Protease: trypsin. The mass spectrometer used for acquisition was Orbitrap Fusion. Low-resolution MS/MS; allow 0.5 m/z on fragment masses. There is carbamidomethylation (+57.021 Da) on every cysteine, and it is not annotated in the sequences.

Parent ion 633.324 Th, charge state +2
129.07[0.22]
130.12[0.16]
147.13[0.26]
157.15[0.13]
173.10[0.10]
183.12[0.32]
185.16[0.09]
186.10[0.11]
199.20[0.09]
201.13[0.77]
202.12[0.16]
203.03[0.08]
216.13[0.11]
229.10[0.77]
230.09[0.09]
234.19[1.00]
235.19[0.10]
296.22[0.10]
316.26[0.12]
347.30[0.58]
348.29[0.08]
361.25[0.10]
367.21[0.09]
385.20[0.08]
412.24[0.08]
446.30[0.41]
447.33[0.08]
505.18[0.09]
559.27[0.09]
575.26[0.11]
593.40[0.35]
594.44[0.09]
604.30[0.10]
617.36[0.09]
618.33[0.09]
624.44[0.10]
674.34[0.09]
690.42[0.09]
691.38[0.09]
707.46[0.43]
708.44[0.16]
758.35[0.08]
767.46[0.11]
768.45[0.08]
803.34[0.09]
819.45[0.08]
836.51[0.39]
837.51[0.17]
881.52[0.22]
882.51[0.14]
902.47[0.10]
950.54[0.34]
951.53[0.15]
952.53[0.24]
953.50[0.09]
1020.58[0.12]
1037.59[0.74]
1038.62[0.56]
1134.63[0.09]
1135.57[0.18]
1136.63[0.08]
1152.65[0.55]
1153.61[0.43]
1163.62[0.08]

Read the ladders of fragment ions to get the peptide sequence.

The precursor m/z of 633.324 at charge 2+ translates to a neutral mass of 1264.633 Da.

In the y series, reading runs from the C-terminus and begins at water plus a proton (19.018):
y1 147.13: +128.11 = K/Q
y2 234.19: +87.06 = S
y3 347.30: +113.11 = L/I
y4 446.30: +99.00 = V
y5 593.40: +147.10 = F
y6 707.46: +114.06 = N
y7 836.51: +129.05 = E
y8 950.54: +114.03 = N
y9 1037.59: +87.05 = S
y10 1152.65: +115.06 = D
Last y -> MH+ (whole peptide): 112.99 = L/I

Reading the b ions from the N-terminus, with a proton (1.007) as the start:
b2 229.10: +228.09 = a gap that may be D + L/I, or E + V, or M + P, or N + N (this step gives no order)
b3 316.26: +87.16 = S
b5 559.27: +243.01 = a gap that may be D + K/Q, or E + N, or G + W, or R + S (this step gives no order)

The assignment is LDSNENFVISK, and calculation gives its mass as 1264.630 Da. Telling L from I or K from Q takes more than these masses.

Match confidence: 99%
Peak labels:
m/z 129.07: y1-H2O+
m/z 147.13: y1+
m/z 201.13: a2+
m/z 216.13: y2-H2O+
m/z 229.10: b2+
m/z 234.19: y2+
m/z 316.26: b3+
m/z 347.30: y3+
m/z 412.24: b4-H2O+
m/z 446.30: y4+
m/z 447.33: y4+ iso1
m/z 559.27: b5+
m/z 593.40: y5+
m/z 594.44: y5+ iso1
m/z 624.44: parent-H2O++
m/z 690.42: y6-NH3+
m/z 707.46: y6+
m/z 708.44: y6+ iso1
m/z 803.34: b7-NH3+
m/z 819.45: y7-NH3+
m/z 836.51: y7+
m/z 837.51: y7+ iso1
m/z 902.47: b8-NH3+
m/z 950.54: y8+
m/z 951.53: y8+ iso1
m/z 1020.58: y9-NH3+
m/z 1037.59: y9+
m/z 1038.62: y9+ iso1
m/z 1135.57: y10-NH3+
m/z 1136.63: y10-NH3+ iso1
m/z 1152.65: y10+
m/z 1153.61: y10+ iso1